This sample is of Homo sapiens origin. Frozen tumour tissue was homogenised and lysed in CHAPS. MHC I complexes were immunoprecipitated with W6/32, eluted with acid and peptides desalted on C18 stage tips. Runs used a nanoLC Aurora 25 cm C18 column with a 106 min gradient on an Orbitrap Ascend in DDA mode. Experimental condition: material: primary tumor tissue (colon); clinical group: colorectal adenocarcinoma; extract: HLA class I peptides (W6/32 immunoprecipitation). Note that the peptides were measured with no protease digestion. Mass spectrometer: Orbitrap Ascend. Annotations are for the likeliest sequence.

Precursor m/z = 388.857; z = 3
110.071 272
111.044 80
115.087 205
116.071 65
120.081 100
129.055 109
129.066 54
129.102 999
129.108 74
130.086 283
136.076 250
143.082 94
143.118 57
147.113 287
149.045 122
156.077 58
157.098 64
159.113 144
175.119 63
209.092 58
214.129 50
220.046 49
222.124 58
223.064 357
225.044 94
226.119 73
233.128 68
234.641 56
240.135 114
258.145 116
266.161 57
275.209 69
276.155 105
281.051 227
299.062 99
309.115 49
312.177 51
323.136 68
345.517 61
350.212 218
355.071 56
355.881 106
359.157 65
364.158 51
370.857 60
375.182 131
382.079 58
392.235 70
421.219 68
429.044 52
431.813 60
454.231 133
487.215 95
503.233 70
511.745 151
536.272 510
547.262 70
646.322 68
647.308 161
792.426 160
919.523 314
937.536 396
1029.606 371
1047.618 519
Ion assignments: 147.11 y1+ +K, 276.16 y2+ +E, 536.27 y4+ +PY, 792.43 y6+ +KQ, 454.23 y7++ +D, 511.75 y8++ +D, 547.26 y9++ +A, 143.08 b2+ +AA, 129.10 y1-H2O+, 130.09 y1-NH3+, 258.15 y2-H2O+, 646.32 y5-H2O+, 647.31 y5-NH3+, 503.23 y8-NH3++, 115.09 a2+, 359.16 int. DDK, 487.22 int. DDKQ, 136.08 imm Y
First choice: AADDKQPYEK
Confidence: secure
Other possibilities: none in contention
Modified residues: none
Chemical formula: C50H77N13O19
Share of listed intensity explained: 41%
Bonds covered: 7 of 9
Protein's organism: Homo sapiens
Residues the ladder does not order: K5-Q6, P7-Y8